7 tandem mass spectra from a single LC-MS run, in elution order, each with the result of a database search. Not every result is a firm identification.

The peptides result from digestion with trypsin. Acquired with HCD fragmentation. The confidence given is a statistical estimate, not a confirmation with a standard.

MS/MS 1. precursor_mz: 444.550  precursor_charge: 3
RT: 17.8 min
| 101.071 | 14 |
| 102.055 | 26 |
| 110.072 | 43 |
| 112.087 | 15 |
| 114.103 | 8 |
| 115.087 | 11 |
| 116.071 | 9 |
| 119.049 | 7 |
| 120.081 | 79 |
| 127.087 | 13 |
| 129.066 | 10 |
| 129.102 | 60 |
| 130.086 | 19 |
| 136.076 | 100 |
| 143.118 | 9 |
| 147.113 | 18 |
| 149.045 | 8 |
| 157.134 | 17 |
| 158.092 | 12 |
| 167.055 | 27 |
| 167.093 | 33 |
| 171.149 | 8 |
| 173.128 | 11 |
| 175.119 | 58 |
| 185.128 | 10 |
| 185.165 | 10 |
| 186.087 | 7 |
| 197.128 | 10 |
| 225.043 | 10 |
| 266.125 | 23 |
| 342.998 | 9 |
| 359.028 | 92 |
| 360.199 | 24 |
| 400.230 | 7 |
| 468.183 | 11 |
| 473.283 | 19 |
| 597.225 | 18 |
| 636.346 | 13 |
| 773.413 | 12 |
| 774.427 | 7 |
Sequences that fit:
#1 H(+57.02)ASDEVYLGQR - about even
#2 (+57.02)-HASDEVYLGQR - less likely
The fragments leave the site open.
Identified fragments (best match):
| 101.071 | 14 | (imm. Q)
| 102.055 | 26 | (imm. E)
| 110.072 | 43 | (imm. H)
| 112.087 | 15 | (imm. R-17)
| 114.103 | 8 | (none)
| 115.087 | 11 | (none)
| 116.071 | 9 | (none)
| 119.049 | 7 | (none)
| 120.081 | 79 | (none)
| 127.087 | 13 | (none)
| 129.066 | 10 | (none)
| 129.102 | 60 | (none)
| 130.086 | 19 | (none)
| 136.076 | 100 | (imm. Y)
| 143.118 | 9 | (none)
| 147.113 | 18 | (none)
| 149.045 | 8 | (none)
| 157.134 | 17 | (none)
| 158.092 | 12 | (y1-17)
| 167.055 | 27 | (none)
| 167.093 | 33 | (a1)
| 171.149 | 8 | (none)
| 173.128 | 11 | (none)
| 175.119 | 58 | (y1)
| 185.128 | 10 | (none)
| 185.165 | 10 | (none)
| 186.087 | 7 | (none)
| 197.128 | 10 | (none)
| 225.043 | 10 | (none)
| 266.125 | 23 | (b2)
| 342.998 | 9 | (none)
| 359.028 | 92 | (none)
| 360.199 | 24 | (y3)
| 400.230 | 7 | (none)
| 468.183 | 11 | (b4)
| 473.283 | 19 | (y4)
| 597.225 | 18 | (b5)
| 636.346 | 13 | (y5)
| 773.413 | 12 | (none)
| 774.427 | 7 | (none)

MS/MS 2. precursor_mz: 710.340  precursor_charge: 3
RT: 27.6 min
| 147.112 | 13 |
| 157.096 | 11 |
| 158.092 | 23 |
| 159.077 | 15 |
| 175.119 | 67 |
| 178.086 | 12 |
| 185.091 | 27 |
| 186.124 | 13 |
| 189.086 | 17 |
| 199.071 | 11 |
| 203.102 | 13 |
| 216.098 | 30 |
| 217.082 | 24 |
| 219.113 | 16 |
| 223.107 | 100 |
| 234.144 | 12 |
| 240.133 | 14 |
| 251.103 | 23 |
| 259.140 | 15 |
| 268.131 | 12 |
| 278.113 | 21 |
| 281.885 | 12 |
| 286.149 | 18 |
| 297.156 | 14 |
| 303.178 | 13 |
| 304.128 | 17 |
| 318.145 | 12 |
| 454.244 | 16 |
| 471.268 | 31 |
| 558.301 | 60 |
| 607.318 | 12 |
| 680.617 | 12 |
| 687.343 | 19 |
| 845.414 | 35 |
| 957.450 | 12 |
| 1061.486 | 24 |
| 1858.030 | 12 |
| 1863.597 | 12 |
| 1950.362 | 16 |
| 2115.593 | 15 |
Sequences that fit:
#1 SYTTTTTNVVSEGTESPAQR - highly likely
Mods: none
Identified fragments:
| 147.112 | 13 | (none)
| 157.096 | 11 | (int. SP-28)
| 158.092 | 23 | (y1-17)
| 159.077 | 15 | (int. GT)
| 175.119 | 67 | (y1)
| 178.086 | 12 | (none)
| 185.091 | 27 | (int. SP)
| 186.124 | 13 | (none)
| 189.086 | 17 | (int. SE-28)
| 199.071 | 11 | (int. SE-18)
| 203.102 | 13 | (int. TT)
| 216.098 | 30 | (int. TN)
| 217.082 | 24 | (int. SE)
| 219.113 | 16 | (none)
| 223.107 | 100 | (a2)
| 234.144 | 12 | (none)
| 240.133 | 14 | (none)
| 251.103 | 23 | (b2)
| 259.140 | 15 | (none)
| 268.131 | 12 | (none)
| 278.113 | 21 | (none)
| 281.885 | 12 | (none)
| 286.149 | 18 | (y2-17)
| 297.156 | 14 | (int. PAQ)
| 303.178 | 13 | (y2)
| 304.128 | 17 | (none)
| 318.145 | 12 | (none)
| 454.244 | 16 | (y4-17)
| 471.268 | 31 | (y4)
| 558.301 | 60 | (y5)
| 607.318 | 12 | (none)
| 680.617 | 12 | (none)
| 687.343 | 19 | (y6)
| 845.414 | 35 | (y8)
| 957.450 | 12 | (none)
| 1061.486 | 24 | (y10)
| 1858.030 | 12 | (none)
| 1863.597 | 12 | (none)
| 1950.362 | 16 | (none)
| 2115.593 | 15 | (none)

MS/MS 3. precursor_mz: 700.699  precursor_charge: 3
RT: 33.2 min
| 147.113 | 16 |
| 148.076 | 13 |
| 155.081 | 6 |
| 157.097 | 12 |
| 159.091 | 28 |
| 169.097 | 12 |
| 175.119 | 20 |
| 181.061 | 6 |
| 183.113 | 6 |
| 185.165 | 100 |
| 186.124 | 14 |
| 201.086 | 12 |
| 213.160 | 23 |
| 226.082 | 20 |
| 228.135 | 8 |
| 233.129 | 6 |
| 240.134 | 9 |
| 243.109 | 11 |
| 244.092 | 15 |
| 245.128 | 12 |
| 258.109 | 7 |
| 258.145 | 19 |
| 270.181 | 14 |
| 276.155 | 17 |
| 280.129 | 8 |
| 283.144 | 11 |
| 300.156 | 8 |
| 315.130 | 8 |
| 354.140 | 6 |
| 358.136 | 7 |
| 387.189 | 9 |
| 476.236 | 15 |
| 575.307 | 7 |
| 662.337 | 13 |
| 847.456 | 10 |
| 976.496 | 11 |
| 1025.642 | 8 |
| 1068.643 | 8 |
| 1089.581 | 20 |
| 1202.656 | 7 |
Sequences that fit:
#1 IVGAENQDAILEK(+57.02)SVAEEK - highly likely
Mods: carbamidomethylation on K13
Identified fragments:
| 147.113 | 16 | (y1)
| 148.076 | 13 | (none)
| 155.081 | 6 | (none)
| 157.097 | 12 | (int. VG)
| 159.091 | 28 | (none)
| 169.097 | 12 | (none)
| 175.119 | 20 | (none)
| 181.061 | 6 | (none)
| 183.113 | 6 | (none)
| 185.165 | 100 | (a2)
| 186.124 | 14 | (none)
| 201.086 | 12 | (int. AE)
| 213.160 | 23 | (b2)
| 226.082 | 20 | (int. EN-18)
| 228.135 | 8 | (int. VGA)
| 233.129 | 6 | (none)
| 240.134 | 9 | (none)
| 243.109 | 11 | (int. NQ)
| 244.092 | 15 | (int. EN)
| 245.128 | 12 | (none)
| 258.109 | 7 | (int. GAE)
| 258.145 | 19 | (y2-18)
| 270.181 | 14 | (b3)
| 276.155 | 17 | (y2)
| 280.129 | 8 | (none)
| 283.144 | 11 | (none)
| 300.156 | 8 | (int. DAI)
| 315.130 | 8 | (int. AEN)
| 354.140 | 6 | (none)
| 358.136 | 7 | (int. NQD)
| 387.189 | 9 | (y3-18)
| 476.236 | 15 | (y4)
| 575.307 | 7 | (y5)
| 662.337 | 13 | (y6)
| 847.456 | 10 | (y7)
| 976.496 | 11 | (y8)
| 1025.642 | 8 | (none)
| 1068.643 | 8 | (none)
| 1089.581 | 20 | (y9)
| 1202.656 | 7 | (y10)

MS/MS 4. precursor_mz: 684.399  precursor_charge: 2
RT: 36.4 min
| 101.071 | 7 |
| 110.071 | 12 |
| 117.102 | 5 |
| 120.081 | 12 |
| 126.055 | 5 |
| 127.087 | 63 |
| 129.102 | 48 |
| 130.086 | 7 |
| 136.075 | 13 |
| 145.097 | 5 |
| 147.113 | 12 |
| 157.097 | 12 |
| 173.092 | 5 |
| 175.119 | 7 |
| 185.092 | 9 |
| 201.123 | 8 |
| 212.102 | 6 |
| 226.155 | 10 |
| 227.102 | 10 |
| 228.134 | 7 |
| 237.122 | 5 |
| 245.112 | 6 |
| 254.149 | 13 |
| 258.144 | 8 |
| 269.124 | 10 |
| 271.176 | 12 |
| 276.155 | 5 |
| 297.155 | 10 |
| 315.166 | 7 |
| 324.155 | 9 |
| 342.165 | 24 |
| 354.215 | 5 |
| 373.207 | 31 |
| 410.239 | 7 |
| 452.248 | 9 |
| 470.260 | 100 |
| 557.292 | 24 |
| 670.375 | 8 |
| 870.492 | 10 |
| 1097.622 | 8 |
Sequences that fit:
#1 (+43.01)-VKGGLSIISPPEK - about even
#2 VK(+43.01)GGLSIISPPEK - about even
The fragments leave the site open.
Identified fragments (best match):
| 101.071 | 7 | (none)
| 110.071 | 12 | (none)
| 117.102 | 5 | (none)
| 120.081 | 12 | (none)
| 126.055 | 5 | (none)
| 127.087 | 63 | (none)
| 129.102 | 48 | (y1-18)
| 130.086 | 7 | (y1-17)
| 136.075 | 13 | (none)
| 145.097 | 5 | (none)
| 147.113 | 12 | (y1)
| 157.097 | 12 | (int. SP-28)
| 173.092 | 5 | (none)
| 175.119 | 7 | (none)
| 185.092 | 9 | (int. SP)
| 201.123 | 8 | (int. LS)
| 212.102 | 6 | (none)
| 226.155 | 10 | (none)
| 227.102 | 10 | (int. PE)
| 228.134 | 7 | (int. GGL)
| 237.122 | 5 | (none)
| 245.112 | 6 | (none)
| 254.149 | 13 | (b2-17)
| 258.144 | 8 | (y2-18)
| 269.124 | 10 | (none)
| 271.176 | 12 | (b2)
| 276.155 | 5 | (y2)
| 297.155 | 10 | (none)
| 315.166 | 7 | (int. GGLS)
| 324.155 | 9 | (int. PPE)
| 342.165 | 24 | (none)
| 354.215 | 5 | (none)
| 373.207 | 31 | (y3)
| 410.239 | 7 | (none)
| 452.248 | 9 | (y4-18)
| 470.260 | 100 | (y4)
| 557.292 | 24 | (y5)
| 670.375 | 8 | (y6)
| 870.492 | 10 | (y8)
| 1097.622 | 8 | (y11)

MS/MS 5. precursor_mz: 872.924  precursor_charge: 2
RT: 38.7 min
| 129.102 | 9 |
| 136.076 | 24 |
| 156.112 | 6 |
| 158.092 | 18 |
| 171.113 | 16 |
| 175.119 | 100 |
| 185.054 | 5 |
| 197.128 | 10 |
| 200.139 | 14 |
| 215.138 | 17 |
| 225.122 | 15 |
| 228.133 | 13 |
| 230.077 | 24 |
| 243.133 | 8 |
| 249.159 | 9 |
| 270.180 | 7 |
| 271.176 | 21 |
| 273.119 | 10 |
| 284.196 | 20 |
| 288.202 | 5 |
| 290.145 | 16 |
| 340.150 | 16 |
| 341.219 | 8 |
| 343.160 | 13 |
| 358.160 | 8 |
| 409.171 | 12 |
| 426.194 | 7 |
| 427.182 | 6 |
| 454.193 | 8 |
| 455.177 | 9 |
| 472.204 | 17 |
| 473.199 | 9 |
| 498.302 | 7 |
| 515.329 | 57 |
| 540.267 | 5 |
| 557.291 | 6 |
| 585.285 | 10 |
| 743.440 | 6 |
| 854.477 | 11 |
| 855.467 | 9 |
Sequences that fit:
#1 LYNQFTAESLTNSEK - about even
#2 DNIELFYERDVGFK - less likely
Different peptides fit this precursor.
Identified fragments (best match):
| 129.102 | 9 | (y1-18)
| 136.076 | 24 | (imm. Y)
| 156.112 | 6 | (none)
| 158.092 | 18 | (none)
| 171.113 | 16 | (none)
| 175.119 | 100 | (none)
| 185.054 | 5 | (none)
| 197.128 | 10 | (none)
| 200.139 | 14 | (none)
| 215.138 | 17 | (none)
| 225.122 | 15 | (none)
| 228.133 | 13 | (none)
| 230.077 | 24 | (none)
| 243.133 | 8 | (none)
| 249.159 | 9 | (a2)
| 270.180 | 7 | (none)
| 271.176 | 21 | (none)
| 273.119 | 10 | (none)
| 284.196 | 20 | (none)
| 288.202 | 5 | (none)
| 290.145 | 16 | (none)
| 340.150 | 16 | (none)
| 341.219 | 8 | (none)
| 343.160 | 13 | (none)
| 358.160 | 8 | (none)
| 409.171 | 12 | (none)
| 426.194 | 7 | (none)
| 427.182 | 6 | (none)
| 454.193 | 8 | (none)
| 455.177 | 9 | (none)
| 472.204 | 17 | (none)
| 473.199 | 9 | (none)
| 498.302 | 7 | (none)
| 515.329 | 57 | (none)
| 540.267 | 5 | (y10^2+)
| 557.291 | 6 | (none)
| 585.285 | 10 | (none)
| 743.440 | 6 | (none)
| 854.477 | 11 | (none)
| 855.467 | 9 | (none)

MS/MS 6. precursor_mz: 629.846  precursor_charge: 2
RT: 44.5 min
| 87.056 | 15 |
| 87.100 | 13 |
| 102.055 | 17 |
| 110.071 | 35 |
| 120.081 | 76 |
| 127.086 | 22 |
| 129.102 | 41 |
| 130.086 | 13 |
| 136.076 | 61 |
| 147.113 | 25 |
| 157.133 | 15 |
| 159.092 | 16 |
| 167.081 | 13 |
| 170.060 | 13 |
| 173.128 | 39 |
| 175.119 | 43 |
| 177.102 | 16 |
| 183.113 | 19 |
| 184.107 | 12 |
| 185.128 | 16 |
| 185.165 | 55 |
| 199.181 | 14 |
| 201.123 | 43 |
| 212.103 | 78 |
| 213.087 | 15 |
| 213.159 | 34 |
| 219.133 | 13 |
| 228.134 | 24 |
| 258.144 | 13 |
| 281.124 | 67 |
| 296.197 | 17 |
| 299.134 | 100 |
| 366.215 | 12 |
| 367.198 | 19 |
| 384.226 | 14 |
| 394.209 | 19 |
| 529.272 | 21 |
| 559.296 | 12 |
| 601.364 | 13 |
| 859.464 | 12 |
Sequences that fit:
#1 LSLVN(+0.98)DGGIIEK - about even
Identified fragments:
| 87.056 | 15 | (none)
| 87.100 | 13 | (none)
| 102.055 | 17 | (imm. E)
| 110.071 | 35 | (none)
| 120.081 | 76 | (none)
| 127.086 | 22 | (none)
| 129.102 | 41 | (y1-18)
| 130.086 | 13 | (y1-17)
| 136.076 | 61 | (none)
| 147.113 | 25 | (y1)
| 157.133 | 15 | (none)
| 159.092 | 16 | (none)
| 167.081 | 13 | (none)
| 170.060 | 13 | (none)
| 173.128 | 39 | (a2)
| 175.119 | 43 | (none)
| 177.102 | 16 | (none)
| 183.113 | 19 | (b2-18)
| 184.107 | 12 | (none)
| 185.128 | 16 | (none)
| 185.165 | 55 | (none)
| 199.181 | 14 | (none)
| 201.123 | 43 | (b2)
| 212.103 | 78 | (none)
| 213.087 | 15 | (none)
| 213.159 | 34 | (none)
| 219.133 | 13 | (none)
| 228.134 | 24 | (none)
| 258.144 | 13 | (y2-18)
| 281.124 | 67 | (none)
| 296.197 | 17 | (b3-18)
| 299.134 | 100 | (none)
| 366.215 | 12 | (none)
| 367.198 | 19 | (none)
| 384.226 | 14 | (none)
| 394.209 | 19 | (none)
| 529.272 | 21 | (none)
| 559.296 | 12 | (none)
| 601.364 | 13 | (none)
| 859.464 | 12 | (none)

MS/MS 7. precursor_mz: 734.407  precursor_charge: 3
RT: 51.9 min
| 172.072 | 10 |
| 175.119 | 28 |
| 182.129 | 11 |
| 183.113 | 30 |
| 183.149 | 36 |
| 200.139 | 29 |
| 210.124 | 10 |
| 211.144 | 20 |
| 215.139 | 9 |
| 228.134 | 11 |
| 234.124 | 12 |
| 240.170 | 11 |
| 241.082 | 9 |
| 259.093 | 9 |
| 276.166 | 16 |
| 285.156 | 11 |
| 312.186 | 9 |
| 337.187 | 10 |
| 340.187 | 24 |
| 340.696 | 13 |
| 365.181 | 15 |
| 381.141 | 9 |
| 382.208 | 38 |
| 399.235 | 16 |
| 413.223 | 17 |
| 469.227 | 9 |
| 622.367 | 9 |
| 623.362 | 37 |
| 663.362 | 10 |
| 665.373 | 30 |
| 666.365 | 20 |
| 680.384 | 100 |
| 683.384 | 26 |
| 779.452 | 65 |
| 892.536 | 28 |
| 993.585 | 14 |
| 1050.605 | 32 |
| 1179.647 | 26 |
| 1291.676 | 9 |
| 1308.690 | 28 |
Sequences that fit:
#1 QVK(+43.01)IGNPLEEGTLVGPLHTR - more likely than not
#2 (+43.01)-QVKIGNPLEEGTLVGPLHTR - less likely
The fragments leave the site open.
Identified fragments (best match):
| 172.072 | 10 | (int. GN)
| 175.119 | 28 | (y1)
| 182.129 | 11 | (none)
| 183.113 | 30 | (none)
| 183.149 | 36 | (int. PL-28)
| 200.139 | 29 | (a2)
| 210.124 | 10 | (b2-18)
| 211.144 | 20 | (int. PL)
| 215.139 | 9 | (int. TL)
| 228.134 | 11 | (b2)
| 234.124 | 12 | (none)
| 240.170 | 11 | (none)
| 241.082 | 9 | (int. EE-18)
| 259.093 | 9 | (int. EE)
| 276.166 | 16 | (y2)
| 285.156 | 11 | (int. IGN)
| 312.186 | 9 | (y5^2+)
| 337.187 | 10 | (none)
| 340.187 | 24 | (int. PLE)
| 340.696 | 13 | (y6^2+)
| 365.181 | 15 | (none)
| 381.141 | 9 | (none)
| 382.208 | 38 | (b3-17)
| 399.235 | 16 | (b3)
| 413.223 | 17 | (y3)
| 469.227 | 9 | (int. PLEE)
| 622.367 | 9 | (none)
| 623.362 | 37 | (y5)
| 663.362 | 10 | (y6-17)
| 665.373 | 30 | (b6-18)
| 666.365 | 20 | (none)
| 680.384 | 100 | (y6)
| 683.384 | 26 | (b6)
| 779.452 | 65 | (y7)
| 892.536 | 28 | (y8)
| 993.585 | 14 | (y9)
| 1050.605 | 32 | (y10)
| 1179.647 | 26 | (y11)
| 1291.676 | 9 | (b12-18)
| 1308.690 | 28 | (y12)